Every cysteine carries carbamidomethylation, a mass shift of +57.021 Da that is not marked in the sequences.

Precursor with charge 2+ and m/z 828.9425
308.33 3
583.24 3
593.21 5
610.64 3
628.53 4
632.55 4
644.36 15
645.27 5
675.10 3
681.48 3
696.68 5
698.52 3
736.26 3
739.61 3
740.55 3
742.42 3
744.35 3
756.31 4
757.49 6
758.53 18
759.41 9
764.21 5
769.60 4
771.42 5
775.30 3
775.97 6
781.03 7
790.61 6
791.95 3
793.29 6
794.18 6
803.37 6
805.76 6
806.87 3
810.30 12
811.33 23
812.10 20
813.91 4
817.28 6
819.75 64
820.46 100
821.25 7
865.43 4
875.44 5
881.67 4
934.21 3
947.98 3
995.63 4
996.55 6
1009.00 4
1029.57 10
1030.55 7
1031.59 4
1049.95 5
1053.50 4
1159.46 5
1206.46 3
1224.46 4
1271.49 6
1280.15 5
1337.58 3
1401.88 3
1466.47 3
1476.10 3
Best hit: QKELESIANPIMQR, 0.90
Bonds covered: 3 of 13
Precursor neutral mass: 1655.870 Da
What each peak is:
b5	628.53
y5	644.36
y5 isotope	645.27
b6-NH3	698.52
y6	758.53
y6 isotope	759.41
b7-H2O	810.30
b7-NH3	811.33
precursor-H2O++	819.75
b9-H2O	995.63
b9-NH3	996.55
y9	1029.57
y9 isotope	1030.55

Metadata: Source organism: Serendipita vermifera MAFF 305830. Experimental condition: method: 2D LC-MS/MS, LTQ Orbitrap. Protease: trypsin. Low-resolution MS/MS; allow 0.5 m/z on fragment masses.